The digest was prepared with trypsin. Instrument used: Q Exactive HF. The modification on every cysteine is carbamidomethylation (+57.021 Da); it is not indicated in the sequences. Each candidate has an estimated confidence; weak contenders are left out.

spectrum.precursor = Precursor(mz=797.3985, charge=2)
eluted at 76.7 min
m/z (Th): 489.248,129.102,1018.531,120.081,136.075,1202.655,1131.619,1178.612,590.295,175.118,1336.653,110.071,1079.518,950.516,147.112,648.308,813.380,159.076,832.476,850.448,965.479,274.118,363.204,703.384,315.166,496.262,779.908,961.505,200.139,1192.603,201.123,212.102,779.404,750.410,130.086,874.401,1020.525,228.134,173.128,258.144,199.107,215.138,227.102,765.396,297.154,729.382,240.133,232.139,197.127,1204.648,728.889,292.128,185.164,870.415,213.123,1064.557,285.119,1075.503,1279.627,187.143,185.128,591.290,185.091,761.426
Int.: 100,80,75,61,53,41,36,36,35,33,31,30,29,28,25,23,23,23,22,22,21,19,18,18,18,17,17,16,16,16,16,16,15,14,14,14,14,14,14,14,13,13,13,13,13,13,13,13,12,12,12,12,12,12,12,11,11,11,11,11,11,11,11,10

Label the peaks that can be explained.
y_1 +K 147.11
y_4 +PNM 489.25
y_5 +T 590.30
y_6 +L 703.38
y_7 +F 850.45
y_8 +D 965.48
y_9 +N 1079.52
y_10 +L 1192.60
y_11 +S 1279.63
y_12 +G 1336.65
b_2 +TG 159.08
b_3 +V 258.14
b_4 +G 315.17
y_1-18 129.10
y_1-17 130.09
b_3-18 240.13
b_4-18 297.15
b_9-17 874.40
imm(F) 120.08

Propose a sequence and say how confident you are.
#1 TGVGSLNDFLTPNMK (confidence 99%)